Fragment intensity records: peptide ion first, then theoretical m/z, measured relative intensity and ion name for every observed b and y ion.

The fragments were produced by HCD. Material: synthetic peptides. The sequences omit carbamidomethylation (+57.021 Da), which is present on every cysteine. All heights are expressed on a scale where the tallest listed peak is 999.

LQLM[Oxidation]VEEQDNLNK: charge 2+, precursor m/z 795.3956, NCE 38
147.113,170 (y1)
242.150,999 (b2)
261.156,390 (y2)
355.234,290 (b3)
374.240,120 (y3)
488.283,230 (y4)
502.269,50 (b4)
603.310,180 (y5)
731.368,110 (y6)
860.411,130 (y7)
989.453,230 (y8)
1088.522,280 (y9)

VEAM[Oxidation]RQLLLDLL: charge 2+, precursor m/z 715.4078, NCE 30
132.102,80 (y1)
229.118,809 (b2)
245.186,450 (y2)
300.155,60 (b3)
360.213,100 (y3)
366.179,60 (b6++)
422.721,320 (b7++)
473.297,70 (y4)
479.263,659 (b8++)
535.805,120 (b9++)
593.318,999 (b10++)
603.292,90 (b5)
731.350,130 (b6)
844.435,529 (b7)
957.519,919 (b8)
1070.603,450 (b9)
1185.630,779 (b10)
1201.697,90 (y10)
1298.714,120 (b11)

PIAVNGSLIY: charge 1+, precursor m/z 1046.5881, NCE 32
211.144,340 (b2)
282.181,999 (b3)
381.250,509 (b4)
495.293,180 (b5)
639.346,260 (b7)
752.430,270 (b8)
865.514,160 (b9)